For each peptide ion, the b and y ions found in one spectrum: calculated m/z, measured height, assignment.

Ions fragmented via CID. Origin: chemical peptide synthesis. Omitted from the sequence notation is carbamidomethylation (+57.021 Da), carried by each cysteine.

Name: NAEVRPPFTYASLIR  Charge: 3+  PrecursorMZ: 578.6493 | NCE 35
175.119 4 y1
186.087 100 b2
201.147 5 y3++
280.182 20 y5++
288.203 20 y2
315.130 115 b3
334.180 5 b6++
361.713 30 y6++
382.706 6 b7++
401.287 25 y3
412.237 35 y7++
414.198 65 b4
456.240 29 b8++
488.319 124 y4
534.298 4 y9++
559.356 153 y5
570.299 73 b5
588.296 56 b10++
623.814 57 b11++
660.875 421 y11++
667.330 25 b12++
667.352 25 b6
710.409 549 y12++
722.420 69 y6
723.872 32 b13++
764.405 2 b7
774.930 999 y13++
780.414 14 b14++
810.449 76 y14++
823.467 41 y7
911.473 20 b8
970.536 5 y8
1012.521 16 b9
1067.588 4 y9
1164.641 2 y10
1175.584 1 b10

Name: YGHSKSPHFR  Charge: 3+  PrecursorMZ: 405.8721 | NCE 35
175.119 329 y1
179.579 76 b3++
221.092 152 b2
223.095 53 b4++
230.127 356 y3++
278.653 827 y4++
287.143 45 b5++
322.169 826 y5++
322.187 826 y2
358.151 689 b3
379.185 164 b7++
386.217 284 y6++
429.733 999 y7++
445.183 136 b4
447.714 297 b8++
459.246 476 y3
498.262 433 y8++
521.249 910 b9++
526.773 752 y9++
556.299 670 y4
573.278 247 b5
643.331 196 y5
660.310 76 b6
757.363 43 b7
771.426 44 y6
858.458 64 y7

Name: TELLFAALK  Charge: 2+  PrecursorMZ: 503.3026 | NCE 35
147.113 8 y1
231.098 461 b2
260.197 47 y2
275.173 1 y5++
331.234 47 y3
344.182 233 b3
388.257 14 y7++
402.271 90 y4
452.779 8 y8++
457.266 189 b4
549.340 365 y5
604.334 50 b5
662.424 360 y6
675.371 28 b6
746.408 41 b7
775.508 999 y7
859.492 43 b8
904.550 7 y8

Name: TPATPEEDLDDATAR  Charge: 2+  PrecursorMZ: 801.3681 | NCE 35
246.156 5 y2
270.145 43 b3
347.204 12 y3
371.193 151 b4
381.193 2 y7++
418.241 75 y4
468.245 2 b5
503.228 1 y9++
533.268 80 y5
567.749 1 y10++
597.288 16 b6
616.276 258 y11++
648.295 48 y6
666.799 110 y12++
726.330 23 b7
750.844 107 y14++
761.379 96 y7
841.357 31 b8
876.406 78 y8
954.441 8 b9
1005.448 67 y9
1069.468 36 b10
1134.491 34 y10
1184.495 41 b11
1231.544 999 y11
1255.532 5 b12
1332.591 83 y12
1356.580 3 b13
1403.629 52 y13
1427.617 3 b14
1500.681 1 y14

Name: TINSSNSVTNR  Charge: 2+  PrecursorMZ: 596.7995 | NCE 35
175.119 3 y1
215.139 179 b2
289.162 65 y2
329.182 85 b3
389.196 3 y7++
390.210 355 y3
416.214 54 b4
432.712 8 y8++
489.734 627 y9++
503.246 43 b5
546.276 28 y10++
576.310 125 y5
617.289 25 b6
690.353 216 y6
704.321 24 b7
777.385 230 y7
803.389 67 b8
864.417 277 y8
904.437 28 b9
978.460 999 y9
1018.480 25 b10

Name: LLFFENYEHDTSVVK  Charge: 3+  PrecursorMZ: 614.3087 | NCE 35
227.175 44 b2
246.181 1 y2
267.168 2 y5++
345.250 1 y3
374.244 11 b3
393.211 2 y7++
432.282 1 y4
457.733 2 y8++
521.312 4 b4
533.329 4 y5
539.264 81 y9++
596.286 19 y10++
597.285 5 b9++
648.356 2 y6
650.355 3 b5
654.798 1 b10++
660.807 22 y11++
705.322 1 b11++
734.341 148 y12++
764.398 1 b6
785.415 2 y7
807.875 999 y13++
847.907 1 b14++
864.417 46 y14++
914.458 2 y8
927.461 1 b7
1056.504 1 b8
1077.521 1 y9
1191.564 1 y10
1193.563 1 b9
1320.607 1 y11